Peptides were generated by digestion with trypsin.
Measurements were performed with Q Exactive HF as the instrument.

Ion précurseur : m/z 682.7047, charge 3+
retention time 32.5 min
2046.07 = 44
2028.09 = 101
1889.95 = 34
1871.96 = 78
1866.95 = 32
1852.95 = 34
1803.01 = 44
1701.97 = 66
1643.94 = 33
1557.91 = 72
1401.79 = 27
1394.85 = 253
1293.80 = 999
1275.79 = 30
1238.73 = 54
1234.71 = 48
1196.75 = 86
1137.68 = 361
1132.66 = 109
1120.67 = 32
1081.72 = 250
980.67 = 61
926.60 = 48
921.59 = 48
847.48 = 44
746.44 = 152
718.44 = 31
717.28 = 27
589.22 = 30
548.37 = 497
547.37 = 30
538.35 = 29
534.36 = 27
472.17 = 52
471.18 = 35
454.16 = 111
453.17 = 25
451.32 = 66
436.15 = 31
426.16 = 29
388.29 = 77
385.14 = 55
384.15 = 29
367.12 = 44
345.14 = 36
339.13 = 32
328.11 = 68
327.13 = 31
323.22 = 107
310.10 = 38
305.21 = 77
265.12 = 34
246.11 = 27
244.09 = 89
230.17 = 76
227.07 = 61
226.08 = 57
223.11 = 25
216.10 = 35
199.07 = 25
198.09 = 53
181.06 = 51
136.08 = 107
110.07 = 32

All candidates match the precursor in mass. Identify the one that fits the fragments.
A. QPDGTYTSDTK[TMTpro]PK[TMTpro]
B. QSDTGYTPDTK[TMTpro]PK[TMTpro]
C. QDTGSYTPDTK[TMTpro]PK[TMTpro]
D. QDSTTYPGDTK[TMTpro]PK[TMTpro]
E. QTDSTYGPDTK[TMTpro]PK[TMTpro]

Candidate C, QDTGSYTPDTK[TMTpro]PK[TMTpro]. b and y ion matches: 5 for A, 9 for B, 12 for C, 7 for D and 8 for E.

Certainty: 99%
Assigned peaks: {"y1": 451.32, "y2": 548.37, "y3": 980.67, "y4": 1081.72, "y5": 1196.75, "y6": 1293.80, "y7": 1394.85, "y8": 1557.91, "y10": 1701.97, "y11": 1803.01, "b2": 244.09, "b3": 345.14, "y6-H2O": 1275.79, "b2-H2O": 226.08, "b2-NH3": 227.07, "b3-H2O": 327.13, "b3-NH3": 328.11, "b4-H2O": 384.15, "b4-NH3": 385.14, "b5-H2O": 471.18, "b5-NH3": 472.17, "a2": 216.10, "TGS internal": 246.11, "YT internal": 265.12, "TK[TMTpro] internal": 534.36, "PDTK[TMTpro] internal": 746.44, "immonium Y": 136.08, "cleaved tag": 305.21}